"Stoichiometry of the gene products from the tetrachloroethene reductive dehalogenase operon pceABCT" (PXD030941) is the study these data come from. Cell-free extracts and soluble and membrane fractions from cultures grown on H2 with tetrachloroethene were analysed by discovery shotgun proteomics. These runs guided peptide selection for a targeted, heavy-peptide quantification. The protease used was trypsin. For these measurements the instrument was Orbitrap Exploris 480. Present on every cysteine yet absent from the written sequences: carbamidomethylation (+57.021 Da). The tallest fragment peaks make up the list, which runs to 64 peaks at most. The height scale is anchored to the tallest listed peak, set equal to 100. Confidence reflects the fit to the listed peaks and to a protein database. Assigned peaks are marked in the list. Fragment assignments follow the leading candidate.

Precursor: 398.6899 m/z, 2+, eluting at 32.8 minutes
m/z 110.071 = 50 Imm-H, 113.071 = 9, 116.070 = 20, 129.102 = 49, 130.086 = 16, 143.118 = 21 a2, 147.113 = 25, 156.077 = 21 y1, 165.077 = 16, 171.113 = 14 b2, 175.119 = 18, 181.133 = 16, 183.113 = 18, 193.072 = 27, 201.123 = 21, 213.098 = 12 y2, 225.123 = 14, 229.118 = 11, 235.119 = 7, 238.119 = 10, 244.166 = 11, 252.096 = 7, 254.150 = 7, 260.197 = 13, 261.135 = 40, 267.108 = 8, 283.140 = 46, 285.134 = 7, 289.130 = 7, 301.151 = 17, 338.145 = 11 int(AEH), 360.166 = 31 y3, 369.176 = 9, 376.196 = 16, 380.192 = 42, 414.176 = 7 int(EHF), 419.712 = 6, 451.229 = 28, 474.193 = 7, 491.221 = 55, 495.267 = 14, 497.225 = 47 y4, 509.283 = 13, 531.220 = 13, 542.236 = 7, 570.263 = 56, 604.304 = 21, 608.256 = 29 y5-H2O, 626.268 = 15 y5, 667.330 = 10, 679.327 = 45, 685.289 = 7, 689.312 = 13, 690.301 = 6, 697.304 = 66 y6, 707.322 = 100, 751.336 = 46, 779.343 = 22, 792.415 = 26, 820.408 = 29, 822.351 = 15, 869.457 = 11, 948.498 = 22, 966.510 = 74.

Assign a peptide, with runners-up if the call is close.
VAEHFGH 0.99